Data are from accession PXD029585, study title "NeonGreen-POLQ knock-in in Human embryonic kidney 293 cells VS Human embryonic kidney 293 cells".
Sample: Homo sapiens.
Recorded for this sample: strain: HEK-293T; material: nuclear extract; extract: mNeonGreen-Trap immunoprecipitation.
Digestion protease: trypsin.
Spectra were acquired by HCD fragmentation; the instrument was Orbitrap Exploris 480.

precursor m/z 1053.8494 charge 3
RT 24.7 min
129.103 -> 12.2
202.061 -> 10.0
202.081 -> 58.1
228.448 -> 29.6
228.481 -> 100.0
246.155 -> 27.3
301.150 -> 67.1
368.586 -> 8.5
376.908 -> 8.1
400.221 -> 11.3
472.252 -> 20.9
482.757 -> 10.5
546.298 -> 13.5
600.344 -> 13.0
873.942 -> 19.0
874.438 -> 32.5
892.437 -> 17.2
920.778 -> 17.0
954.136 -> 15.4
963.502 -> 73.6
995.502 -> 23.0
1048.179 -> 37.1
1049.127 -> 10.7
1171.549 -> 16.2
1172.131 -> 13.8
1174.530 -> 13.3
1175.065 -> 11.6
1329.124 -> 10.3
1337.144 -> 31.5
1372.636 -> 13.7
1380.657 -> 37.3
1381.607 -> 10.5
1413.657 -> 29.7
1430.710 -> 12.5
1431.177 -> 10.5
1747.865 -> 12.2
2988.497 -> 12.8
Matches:
  SNVVSPTKNEDNGAPENSVEKPHEKPEAR 90%
Monoisotopic mass: 3158.5228 Da | Explained intensity: 56% | Measured neutral mass: 3158.526 Da
Fragment assignments:
202.081  b2
246.155  y2
301.150  b3
400.221  b4
472.252  y4
546.298  y9^2
600.344  y5
873.942  y15^2
874.438  y15^2+i
963.502  y8
1048.179  precursor-NH3^3
1171.549  b11
1337.144  y24^2
1380.657  y25^2
1413.657  b14